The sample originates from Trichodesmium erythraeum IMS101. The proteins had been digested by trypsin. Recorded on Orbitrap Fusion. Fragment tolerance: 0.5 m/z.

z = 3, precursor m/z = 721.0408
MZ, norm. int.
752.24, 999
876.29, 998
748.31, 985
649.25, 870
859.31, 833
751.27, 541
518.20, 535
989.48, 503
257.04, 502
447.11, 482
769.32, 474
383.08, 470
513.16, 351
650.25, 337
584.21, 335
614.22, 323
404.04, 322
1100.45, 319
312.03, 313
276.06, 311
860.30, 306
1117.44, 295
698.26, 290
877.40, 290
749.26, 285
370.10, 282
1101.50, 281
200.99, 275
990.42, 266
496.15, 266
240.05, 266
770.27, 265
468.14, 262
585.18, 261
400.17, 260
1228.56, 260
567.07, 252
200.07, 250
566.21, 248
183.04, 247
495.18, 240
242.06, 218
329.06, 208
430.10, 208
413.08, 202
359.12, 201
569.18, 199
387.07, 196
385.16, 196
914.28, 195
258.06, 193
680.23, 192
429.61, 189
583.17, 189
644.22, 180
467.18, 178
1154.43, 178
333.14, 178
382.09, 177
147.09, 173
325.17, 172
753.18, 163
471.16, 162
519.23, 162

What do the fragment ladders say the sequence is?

In neutral form, the 3+ precursor at m/z 721.0408 has a mass of 2160.101 Da.

Reading the y ions from the C-terminus, with water plus a proton (19.018) as the start:
y1 147.09: +128.07 = K/Q
y 333.14: +186.05 = maybe W, or A + D, or E + G, or S + V; order not shown
y 447.11: +113.97 = N
y 518.20: +71.09 = A
y 649.25: +131.05 = M
y 748.31: +99.06 = V
y 876.29: +127.98 = K/Q
y 989.48: +113.19 = L/I
y 1117.44: +127.96 = K/Q
Last y ion to MH+: 1043.67 = a stretch of undetermined residues

b-ion series, N-terminus onward, starting at 1.007 (a proton):
b2 200.07: +199.06 = maybe A + K/Q; order not shown
b3 329.06: +128.99 = E
b4 400.17: +71.11 = A
b5 513.16: +112.99 = L/I
b6 584.21: +71.05 = A
b7 698.26: +114.05 = N
b8 769.32: +71.06 = A

Across the two ladders, b 769.32 to the complement of y 1117.44: 275.36 = maybe C(+57.02) + D, or F + K/Q, or K/Q + M(+15.99); order not shown

Result: <gap 199.06>EALANA<gap 275.36>(K/Q)L(K/Q)VMAN<gap 186.05>(K/Q), incomplete where a mass is shown. Any L could be I.

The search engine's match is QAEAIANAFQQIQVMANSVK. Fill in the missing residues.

The gap of 199.06 is QA, calculated 199.096.
The gap of 275.36 is FQ, calculated 275.127.
The gap of 186.05 is SV, calculated 186.100.
The whole peptide comes to 2160.100 Da, against 2160.101 measured.

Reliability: very high
Fragment ions: b(8)-NH3+ (752.24) | y(8)+ (876.29) | y(7)+ (748.31) | y(6)+ (649.25) | y(8)-NH3+ (859.31) | b(8)-H2O+ (751.27) | y(5)+ (518.20) | y(9)+ (989.48) | y(4)+ (447.11) | b(8)+ (769.32) | b(4)-NH3+ (383.08) | b(5)+ (513.16) | y(6)+ isotope (650.25) | b(6)+ (584.21) | b(3)-NH3+ (312.03) | y(8)-NH3+ isotope (860.30) | y(10)+ (1117.44) | b(7)+ (698.26) | y(8)+ isotope (877.40) | y(7)+ isotope (749.26) | y(9)+ isotope (990.42) | b(5)-NH3+ (496.15) | b(8)+ isotope (770.27) | b(4)+ (400.17) | y(11)-NH3+ (1228.56) | b(2)+ (200.07) | b(6)-H2O+ (566.21) | b(2)-NH3+ (183.04) | b(5)-H2O+ or y(9)++ (495.18) | b(3)+ (329.06) | y(4)-NH3+ (430.10) | b(7)-H2O+ (680.23) | b(11)-H2O+ (1154.43) | y(3)+ (333.14) | b(4)-H2O+ (382.09) | y(1)+ (147.09) | y(6)++ (325.17) | b(8)-NH3+ isotope (753.18) | y(5)+ isotope (519.23)